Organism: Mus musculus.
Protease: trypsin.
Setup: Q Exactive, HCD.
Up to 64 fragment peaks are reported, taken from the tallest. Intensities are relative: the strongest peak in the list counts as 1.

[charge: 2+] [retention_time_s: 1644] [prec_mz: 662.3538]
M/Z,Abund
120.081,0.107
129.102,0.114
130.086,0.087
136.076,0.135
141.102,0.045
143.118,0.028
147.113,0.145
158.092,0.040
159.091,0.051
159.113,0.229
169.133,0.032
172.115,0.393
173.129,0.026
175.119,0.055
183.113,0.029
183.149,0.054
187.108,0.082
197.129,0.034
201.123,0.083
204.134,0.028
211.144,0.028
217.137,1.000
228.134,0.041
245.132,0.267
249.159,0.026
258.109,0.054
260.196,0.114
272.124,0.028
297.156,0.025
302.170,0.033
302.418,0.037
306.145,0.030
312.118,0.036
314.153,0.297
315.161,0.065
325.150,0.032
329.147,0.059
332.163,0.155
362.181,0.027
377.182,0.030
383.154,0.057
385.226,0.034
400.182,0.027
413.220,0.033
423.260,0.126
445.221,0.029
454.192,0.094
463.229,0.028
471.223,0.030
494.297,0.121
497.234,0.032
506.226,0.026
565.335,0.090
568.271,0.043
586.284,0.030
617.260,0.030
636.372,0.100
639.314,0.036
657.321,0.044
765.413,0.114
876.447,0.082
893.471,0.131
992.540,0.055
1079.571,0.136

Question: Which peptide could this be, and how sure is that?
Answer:
1. MLSVQEAAAYLK 99%

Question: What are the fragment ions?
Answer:
m/z 217.137: a2
m/z 314.153: b3-H2O
m/z 245.132: b2
m/z 159.113: internal SV-CO
m/z 332.163: b3
m/z 147.113: y1
m/z 1079.571: y10
m/z 136.076: Y immonium
m/z 893.471: y8
m/z 423.260: y3
m/z 494.297: y4
m/z 260.196: y2
m/z 129.102: y1-H2O
m/z 765.413: y7
m/z 636.372: y6
m/z 565.335: y5
m/z 130.086: y1-NH3
m/z 201.123: internal LS
m/z 876.447: y8-NH3
m/z 187.108: internal SV
m/z 329.147: internal QEA
m/z 992.540: y9
m/z 258.109: internal QE
m/z 228.134: internal VQ
m/z 413.220: b4-H2O
m/z 306.145: internal AAY
m/z 377.182: internal AAAY
m/z 183.113: internal LS-H2O
m/z 272.124: internal EAA
m/z 400.182: internal QEAA
m/z 173.129: internal LS-CO

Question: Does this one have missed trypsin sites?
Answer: There are none.

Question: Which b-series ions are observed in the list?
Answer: b2 and b3.

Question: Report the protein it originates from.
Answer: Inner nuclear membrane protein Man1 (Lemd3, Q9WU40), residues 564 to 575.

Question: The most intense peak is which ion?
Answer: It is a2 at m/z 217.137: the first 2 residues (ML), charge 1+, minus CO.